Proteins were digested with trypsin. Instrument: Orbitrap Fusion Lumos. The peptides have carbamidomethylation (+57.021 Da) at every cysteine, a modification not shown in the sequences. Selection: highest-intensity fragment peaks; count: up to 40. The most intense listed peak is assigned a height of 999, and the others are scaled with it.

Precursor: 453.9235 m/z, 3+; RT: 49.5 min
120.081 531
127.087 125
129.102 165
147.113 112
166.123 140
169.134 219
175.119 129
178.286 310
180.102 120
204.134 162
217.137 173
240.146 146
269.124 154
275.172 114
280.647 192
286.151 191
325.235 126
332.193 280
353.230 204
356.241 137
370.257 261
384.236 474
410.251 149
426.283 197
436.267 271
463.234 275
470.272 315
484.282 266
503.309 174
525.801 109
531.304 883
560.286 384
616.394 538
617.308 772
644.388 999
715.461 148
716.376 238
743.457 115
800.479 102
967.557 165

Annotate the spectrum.
147.113 -> y1; 204.134 -> y2; 275.172 -> y3; 332.193 -> y4; 463.234 -> y5; 560.286 -> y6; 280.647 -> y6^2; 617.308 -> y7; 716.376 -> y8; 384.236 -> b3; 531.304 -> b4; 644.388 -> b5; 743.457 -> b6; 800.479 -> b7; 129.102 -> y1-18; 356.241 -> a3; 503.309 -> a4; 616.394 -> a5; 715.461 -> a6; 120.081 -> immonium F

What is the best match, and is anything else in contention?
  RNIFLVGPMGAGK 0.99